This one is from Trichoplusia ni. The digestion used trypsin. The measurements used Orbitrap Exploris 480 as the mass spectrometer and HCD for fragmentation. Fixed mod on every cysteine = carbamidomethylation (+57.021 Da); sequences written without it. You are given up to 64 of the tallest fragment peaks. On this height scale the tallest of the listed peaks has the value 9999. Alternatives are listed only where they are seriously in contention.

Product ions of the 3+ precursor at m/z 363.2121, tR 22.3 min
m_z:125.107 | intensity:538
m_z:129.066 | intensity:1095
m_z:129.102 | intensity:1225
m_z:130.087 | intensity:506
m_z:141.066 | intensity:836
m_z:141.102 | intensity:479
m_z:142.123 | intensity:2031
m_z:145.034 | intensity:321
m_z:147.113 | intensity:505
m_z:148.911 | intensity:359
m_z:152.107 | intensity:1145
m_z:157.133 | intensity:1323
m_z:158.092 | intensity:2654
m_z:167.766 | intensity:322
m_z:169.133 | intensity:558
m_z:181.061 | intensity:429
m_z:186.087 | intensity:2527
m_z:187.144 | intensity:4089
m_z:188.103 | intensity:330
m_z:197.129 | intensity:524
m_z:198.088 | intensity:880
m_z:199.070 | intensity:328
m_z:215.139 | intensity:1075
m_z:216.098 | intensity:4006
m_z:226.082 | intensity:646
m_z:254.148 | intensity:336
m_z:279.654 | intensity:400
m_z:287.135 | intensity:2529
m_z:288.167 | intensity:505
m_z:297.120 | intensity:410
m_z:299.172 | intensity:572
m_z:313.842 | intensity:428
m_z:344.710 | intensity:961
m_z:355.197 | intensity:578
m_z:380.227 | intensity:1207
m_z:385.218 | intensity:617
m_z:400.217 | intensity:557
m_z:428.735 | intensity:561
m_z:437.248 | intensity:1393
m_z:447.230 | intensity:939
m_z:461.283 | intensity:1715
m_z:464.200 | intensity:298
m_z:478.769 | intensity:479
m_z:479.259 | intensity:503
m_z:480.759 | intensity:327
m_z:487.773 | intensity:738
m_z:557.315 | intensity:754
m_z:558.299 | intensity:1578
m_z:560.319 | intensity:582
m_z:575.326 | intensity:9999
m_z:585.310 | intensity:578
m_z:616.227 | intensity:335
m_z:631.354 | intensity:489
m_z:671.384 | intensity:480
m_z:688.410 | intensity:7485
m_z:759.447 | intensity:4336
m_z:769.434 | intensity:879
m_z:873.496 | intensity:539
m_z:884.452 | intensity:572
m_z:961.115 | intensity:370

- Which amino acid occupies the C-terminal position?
  K (lysine).

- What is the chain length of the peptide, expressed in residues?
  It contains 10 residues.

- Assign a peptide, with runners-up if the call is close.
  #1 LTNAINTRGK, probability 99%

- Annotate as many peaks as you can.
  129.10 -> y1-H2O, 130.09 -> y1-NH3, 147.11 -> y1, 158.09 -> int NA-CO, 186.09 -> int NA, 187.14 -> a2, 188.10 -> int TN-CO, 197.13 -> b2-H2O, 198.09 -> int TN-H2O, 215.14 -> b2, 216.10 -> int TN, 279.65 -> y5-NH3++, 287.14 -> int TNA, 288.17 -> y5++, 299.17 -> int NAI, 344.71 -> y6++, 380.23 -> y7++, 400.22 -> b4, 428.74 -> y8-NH3++, 437.25 -> y8++, 461.28 -> y4, 478.77 -> y9-H2O++, 479.26 -> y9-NH3++, 487.77 -> y9++, 557.32 -> y5-H2O, 558.30 -> y5-NH3, 575.33 -> y5, 671.38 -> y6-NH3, 688.41 -> y6, 759.45 -> y7, 873.50 -> y8

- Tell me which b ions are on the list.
  b2 and b4.